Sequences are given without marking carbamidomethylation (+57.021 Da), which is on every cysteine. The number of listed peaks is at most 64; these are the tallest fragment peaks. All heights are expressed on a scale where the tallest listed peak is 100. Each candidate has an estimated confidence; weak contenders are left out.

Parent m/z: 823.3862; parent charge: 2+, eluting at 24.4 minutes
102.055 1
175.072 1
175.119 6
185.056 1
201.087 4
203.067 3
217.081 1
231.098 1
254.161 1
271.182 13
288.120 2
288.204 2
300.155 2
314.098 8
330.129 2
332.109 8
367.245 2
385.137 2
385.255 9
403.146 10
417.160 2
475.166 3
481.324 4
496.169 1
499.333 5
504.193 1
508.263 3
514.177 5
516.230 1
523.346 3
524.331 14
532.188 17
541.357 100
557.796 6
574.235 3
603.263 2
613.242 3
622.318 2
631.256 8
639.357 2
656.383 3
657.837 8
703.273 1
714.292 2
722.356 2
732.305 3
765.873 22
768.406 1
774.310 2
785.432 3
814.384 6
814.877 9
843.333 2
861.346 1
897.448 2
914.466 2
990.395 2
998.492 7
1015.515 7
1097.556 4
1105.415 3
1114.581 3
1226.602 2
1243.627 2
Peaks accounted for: 175.119 y1, 288.204 y2, 541.357 y4, 656.383 y5, 785.432 y6, 914.466 y7, 1015.515 y8, 508.263 y8^2+, 1114.581 y9, 557.796 y9^2+, 1243.627 y10, 622.318 y10^2+, 657.837 y11^2+, 722.356 y12^2+, 765.873 y13^2+, 203.067 b2, 332.109 b3, 403.146 b4, 532.188 b5, 631.256 b6, 732.305 b7, 861.346 b8, 990.395 b9, 1105.415 b10, 523.346 y4-H2O, 524.331 y4-NH3, 639.357 y5-NH3, 768.406 y6-NH3, 897.448 y7-NH3, 998.492 y8-NH3, 1097.556 y9-NH3, 1226.602 y10-NH3, 185.056 b2-H2O, 314.098 b3-H2O, 385.137 b4-H2O, 514.177 b5-H2O, 613.242 b6-H2O, 714.292 b7-H2O, 843.333 b8-H2O, 175.072 a2, 504.193 a5, 603.263 a6, 814.384 precursor-H2O^2+, 814.877 precursor-NH3^2+, 201.087 int EA, 217.081 int SE, 231.098 int TE, 254.161 int PR, 288.120 int SEA, 300.155 int AEV, 330.129 int EAE, 367.245 int PRL, 417.160 int SEAE, 475.166 int TEED, 102.055 immonium E
Sequence: DSEAEVTEEDPRLR
Chance of being right: 0.99
Theoretical neutral mass: 1644.7591 Da
Precursor mass error: -0.8 ppm
Neutral mass: 1644.758 Da
Order not shown by the fragments: P11-R12

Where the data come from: MS2 fragmentation method: HCD. Source: synthetic peptides.